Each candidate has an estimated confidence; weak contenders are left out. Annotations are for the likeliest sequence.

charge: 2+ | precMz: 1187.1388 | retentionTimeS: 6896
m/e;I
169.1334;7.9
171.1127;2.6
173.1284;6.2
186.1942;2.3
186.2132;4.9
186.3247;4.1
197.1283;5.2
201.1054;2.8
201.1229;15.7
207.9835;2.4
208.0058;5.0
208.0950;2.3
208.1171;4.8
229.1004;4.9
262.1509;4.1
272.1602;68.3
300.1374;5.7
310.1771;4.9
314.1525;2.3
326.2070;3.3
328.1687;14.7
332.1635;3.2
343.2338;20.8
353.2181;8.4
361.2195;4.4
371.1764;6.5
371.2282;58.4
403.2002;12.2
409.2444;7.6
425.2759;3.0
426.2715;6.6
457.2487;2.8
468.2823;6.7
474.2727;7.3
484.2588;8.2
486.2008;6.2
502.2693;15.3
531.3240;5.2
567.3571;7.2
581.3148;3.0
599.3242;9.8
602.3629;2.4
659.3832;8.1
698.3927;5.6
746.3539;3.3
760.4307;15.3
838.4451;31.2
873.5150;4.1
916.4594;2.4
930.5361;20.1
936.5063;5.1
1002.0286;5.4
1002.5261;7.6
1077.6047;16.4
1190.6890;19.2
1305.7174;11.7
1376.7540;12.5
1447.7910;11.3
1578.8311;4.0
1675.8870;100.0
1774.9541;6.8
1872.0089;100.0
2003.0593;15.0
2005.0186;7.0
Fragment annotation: 169.1334 is PV-CO internal, 171.1127 is AV internal, 173.1284 is a2, 197.1283 is PV internal, 201.1054 is MP-CO internal, 201.1229 is b2, 229.1004 is MP internal, 262.1509 is y2, 272.1602 is b3, 300.1374 is PMA internal, 328.1687 is VMP internal, 343.2338 is a4, 353.2181 is b4-H2O, 361.2195 is y3, 371.1764 is PMAA internal, 371.2282 is b4, 474.2727 is a5, 484.2588 is b5-H2O, 486.2008 is PMAAD internal, 502.2693 is b5, 531.3240 is y5, 581.3148 is b6-H2O, 599.3242 is b6, 602.3629 is y6, 659.3832 is y7, 698.3927 is b7, 760.4307 is y8, 838.4451 is y17++, 873.5150 is y9, 930.5361 is y10, 936.5063 is y19++, 1002.0286 is y20++, 1002.5261 is y20++ isotope, 1077.6047 is y11, 1190.6890 is y12, 1305.7174 is y13, 1376.7540 is y14, 1447.7910 is y15, 1578.8311 is y16, 1675.8870 is y17, 1774.9541 is y18, 1872.0089 is y19, 2003.0593 is y20
Top candidate: SLAVMPVPMAADLFGITGAGIVSR
Probability: 99%
Alternative assignments: nothing close
Calculated monoisotopic mass: 2372.2596 Da | Precursor mass error: +1.4 ppm | Bond coverage: 20 of 23 | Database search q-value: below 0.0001 | Taxon: Paracoccus denitrificans | Residues the ladder does not order: S1-L2, G20-I21, S23-R24

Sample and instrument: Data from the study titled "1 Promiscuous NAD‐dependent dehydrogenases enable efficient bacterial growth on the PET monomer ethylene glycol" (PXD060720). The sample was prepared from Paracoccus denitrificans SD1. Sample conditions: material: cells. Proteins were cut into peptides with trypsin. Tandem mass spectra were obtained on Orbitrap Exploris 480 by means of HCD fragmentation.